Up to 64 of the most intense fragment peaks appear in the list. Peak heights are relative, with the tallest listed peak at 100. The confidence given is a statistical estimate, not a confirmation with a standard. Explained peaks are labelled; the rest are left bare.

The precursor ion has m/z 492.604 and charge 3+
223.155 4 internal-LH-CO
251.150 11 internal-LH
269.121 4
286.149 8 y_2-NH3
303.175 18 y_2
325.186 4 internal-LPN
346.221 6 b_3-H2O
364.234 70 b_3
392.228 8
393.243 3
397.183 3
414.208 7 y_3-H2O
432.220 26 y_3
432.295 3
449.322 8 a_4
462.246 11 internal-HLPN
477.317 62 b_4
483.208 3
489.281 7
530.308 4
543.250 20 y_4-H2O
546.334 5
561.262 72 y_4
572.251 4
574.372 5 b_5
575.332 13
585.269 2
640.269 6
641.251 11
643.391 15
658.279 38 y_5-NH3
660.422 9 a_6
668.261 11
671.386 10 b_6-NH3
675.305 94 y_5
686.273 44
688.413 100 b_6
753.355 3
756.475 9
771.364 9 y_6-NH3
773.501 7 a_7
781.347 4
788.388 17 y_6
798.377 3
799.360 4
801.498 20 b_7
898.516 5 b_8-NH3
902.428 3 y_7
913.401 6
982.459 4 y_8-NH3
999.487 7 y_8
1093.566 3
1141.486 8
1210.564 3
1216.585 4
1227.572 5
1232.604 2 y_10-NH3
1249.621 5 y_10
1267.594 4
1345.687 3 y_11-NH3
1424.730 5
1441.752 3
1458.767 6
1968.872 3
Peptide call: ILHLPNLNEEQR
Chance of being right: 99%
Mods: none; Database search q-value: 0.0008; Source protein: Immunoglobulin G-binding protein A (spa, P38507); Protein positions: 227-238; Neutral mass: 1474.790 Da; Termini: one end was not made by the enzyme; Residues whose order the peaks leave open: Q11-R12

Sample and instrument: The specimen is from Homo sapiens. The study asks how hypoxia promotes glycolysis beyond HIF-1-driven transcription of glycolytic enzymes. Rate-limiting glycolytic enzymes were immunoprecipitated from Caco-2 intestinal epithelial cells kept in normoxia or hypoxia (1% O2), and their interactomes were analysed by mass spectrometry. Recorded for this sample: strain: Caco-2; material: cells. Peptides were generated by digestion with trypsin. The instrument used was Q Exactive. Processing: isotope clusters collapsed and converted to charge 1; other peaks left as measured.